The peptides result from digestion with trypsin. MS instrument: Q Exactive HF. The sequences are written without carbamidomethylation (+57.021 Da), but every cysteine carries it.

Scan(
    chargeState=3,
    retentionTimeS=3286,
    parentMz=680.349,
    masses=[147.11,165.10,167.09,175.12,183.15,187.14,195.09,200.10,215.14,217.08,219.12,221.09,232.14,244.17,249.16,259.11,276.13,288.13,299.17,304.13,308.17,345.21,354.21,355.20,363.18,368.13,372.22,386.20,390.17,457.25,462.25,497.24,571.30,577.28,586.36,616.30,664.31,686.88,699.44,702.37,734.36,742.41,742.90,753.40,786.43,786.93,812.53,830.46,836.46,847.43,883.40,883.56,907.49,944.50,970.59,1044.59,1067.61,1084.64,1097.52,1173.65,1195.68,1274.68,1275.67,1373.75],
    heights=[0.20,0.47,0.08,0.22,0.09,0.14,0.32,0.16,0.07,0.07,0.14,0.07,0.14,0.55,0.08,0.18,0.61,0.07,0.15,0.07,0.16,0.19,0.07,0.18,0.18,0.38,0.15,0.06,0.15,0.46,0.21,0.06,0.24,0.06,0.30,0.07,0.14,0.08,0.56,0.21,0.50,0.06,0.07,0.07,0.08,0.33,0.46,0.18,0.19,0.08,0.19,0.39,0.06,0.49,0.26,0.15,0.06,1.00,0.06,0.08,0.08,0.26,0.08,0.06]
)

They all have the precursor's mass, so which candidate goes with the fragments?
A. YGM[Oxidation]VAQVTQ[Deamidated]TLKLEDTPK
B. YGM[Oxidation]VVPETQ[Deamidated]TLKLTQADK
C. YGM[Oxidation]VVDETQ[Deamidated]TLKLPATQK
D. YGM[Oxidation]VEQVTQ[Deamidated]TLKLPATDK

It is A, YGM[Oxidation]VAQVTQ[Deamidated]TLKLEDTPK.

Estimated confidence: 95%
Matched peaks: y1 = 147.11, b2 = 221.09, y2 = 244.17, int(VAQ) = 299.17, b3-CH4SO = 304.13, y3 = 345.21, b3 = 368.13, y6 = 702.37, y13-H2O++ = 742.41, y13-NH3++ = 742.90, y14++ = 786.93, y7 = 830.46, y15++ = 836.46, y9 = 1044.59, y11 = 1274.68, y12 = 1373.75